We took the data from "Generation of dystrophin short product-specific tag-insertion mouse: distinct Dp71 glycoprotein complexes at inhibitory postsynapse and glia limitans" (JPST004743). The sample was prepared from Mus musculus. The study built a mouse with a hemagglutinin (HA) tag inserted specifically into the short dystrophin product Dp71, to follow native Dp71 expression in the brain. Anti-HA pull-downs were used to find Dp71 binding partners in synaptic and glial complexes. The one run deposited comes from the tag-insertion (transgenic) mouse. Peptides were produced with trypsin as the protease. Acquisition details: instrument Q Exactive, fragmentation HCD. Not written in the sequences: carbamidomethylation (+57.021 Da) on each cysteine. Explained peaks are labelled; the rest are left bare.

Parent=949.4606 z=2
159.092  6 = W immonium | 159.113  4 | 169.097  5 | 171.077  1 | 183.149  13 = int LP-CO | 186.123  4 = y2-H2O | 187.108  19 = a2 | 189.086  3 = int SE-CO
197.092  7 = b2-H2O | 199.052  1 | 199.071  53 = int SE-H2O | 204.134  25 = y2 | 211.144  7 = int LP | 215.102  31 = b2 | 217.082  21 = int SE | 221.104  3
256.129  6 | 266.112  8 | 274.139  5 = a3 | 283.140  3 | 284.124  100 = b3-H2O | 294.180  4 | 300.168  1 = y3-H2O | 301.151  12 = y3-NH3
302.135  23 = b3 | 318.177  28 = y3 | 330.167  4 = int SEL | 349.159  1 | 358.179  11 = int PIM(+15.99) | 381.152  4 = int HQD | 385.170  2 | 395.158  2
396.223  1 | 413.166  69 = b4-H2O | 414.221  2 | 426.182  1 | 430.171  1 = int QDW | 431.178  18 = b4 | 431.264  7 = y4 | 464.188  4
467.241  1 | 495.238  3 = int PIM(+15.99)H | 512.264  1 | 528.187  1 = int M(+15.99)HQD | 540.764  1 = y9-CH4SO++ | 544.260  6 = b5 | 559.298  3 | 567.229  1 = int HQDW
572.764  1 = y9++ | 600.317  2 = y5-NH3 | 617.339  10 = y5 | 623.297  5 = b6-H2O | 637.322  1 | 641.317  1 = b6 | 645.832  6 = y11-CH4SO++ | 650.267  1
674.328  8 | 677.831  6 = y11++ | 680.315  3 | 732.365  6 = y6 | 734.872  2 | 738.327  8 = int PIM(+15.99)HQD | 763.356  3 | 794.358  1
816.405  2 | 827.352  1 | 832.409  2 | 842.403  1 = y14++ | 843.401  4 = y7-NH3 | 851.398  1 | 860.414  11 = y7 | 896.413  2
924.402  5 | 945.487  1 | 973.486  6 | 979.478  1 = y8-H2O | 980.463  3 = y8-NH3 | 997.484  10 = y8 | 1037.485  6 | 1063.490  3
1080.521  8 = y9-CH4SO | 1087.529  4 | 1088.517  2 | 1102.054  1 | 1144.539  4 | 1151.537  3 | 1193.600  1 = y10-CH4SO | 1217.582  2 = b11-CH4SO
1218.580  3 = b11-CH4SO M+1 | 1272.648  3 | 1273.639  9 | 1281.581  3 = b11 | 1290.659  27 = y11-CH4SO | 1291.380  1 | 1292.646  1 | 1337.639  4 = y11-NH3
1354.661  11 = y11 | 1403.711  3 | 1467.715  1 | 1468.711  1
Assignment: (+27.99)-SVSELPIM(+15.99)HQDWLNGK
How sure: probable
Next best: none in contention
Chemical formula: C83H128N22O27S | Theoretical neutral mass: 1896.9040 Da | Explained intensity: 82% | Bonds covered: 13 of 15 | Residues the ladder does not order: S1-V2, G15-K16